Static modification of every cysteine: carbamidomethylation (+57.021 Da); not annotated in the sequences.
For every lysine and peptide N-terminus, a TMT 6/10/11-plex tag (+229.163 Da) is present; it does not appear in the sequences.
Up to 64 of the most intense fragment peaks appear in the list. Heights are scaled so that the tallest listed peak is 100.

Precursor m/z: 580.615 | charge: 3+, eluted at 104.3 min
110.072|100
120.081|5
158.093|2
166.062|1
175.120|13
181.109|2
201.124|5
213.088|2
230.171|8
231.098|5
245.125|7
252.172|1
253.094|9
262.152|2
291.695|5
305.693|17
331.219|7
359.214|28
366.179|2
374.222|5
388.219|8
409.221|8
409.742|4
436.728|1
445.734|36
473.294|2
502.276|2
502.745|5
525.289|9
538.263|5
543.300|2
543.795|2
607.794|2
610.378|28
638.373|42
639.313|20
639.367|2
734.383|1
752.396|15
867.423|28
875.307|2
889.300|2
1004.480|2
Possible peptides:
#1 EPS[+79.9663]LHDLTEFSR 99%
Chemical formula: C70[13C]4H116N18[15N]O27P
Theoretical neutral mass: 1738.8130 Da
Explained intensity: 82%
Backbone bonds with an ion: 9 of 11
From protein: Fibroblast growth factor 13 (Fgf13, P70377)
Protein positions: 206-217
Protein's organism: Mus musculus
Residues the ladder does not order: P2-L4
Identified fragments:
110.072 → H immonium
120.081 → F immonium
158.093 → y1-NH3
175.120 → y1
213.088 → internal TE-H2O
230.171 → cleaved tag
231.098 → internal TE
245.125 → y2-NH3
253.094 → internal HD
262.152 → y2
331.219 → a1
359.214 → b1
366.179 → internal LHD
388.219 → b5-H3PO4++
409.221 → y3
445.734 → b6-H3PO4++
502.276 → b7-H3PO4++
502.745 → y8++
525.289 → b3-H3PO4
538.263 → y4
638.373 → b4-H3PO4
639.313 → y5
734.383 → y6-H2O
752.396 → y6
867.423 → y7
1004.480 → y8

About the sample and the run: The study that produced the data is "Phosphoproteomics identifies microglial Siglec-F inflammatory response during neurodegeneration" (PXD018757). Species sampled: Mus musculus. Peptides were produced with trypsin as the protease. The peptide ions were fragmented by HCD.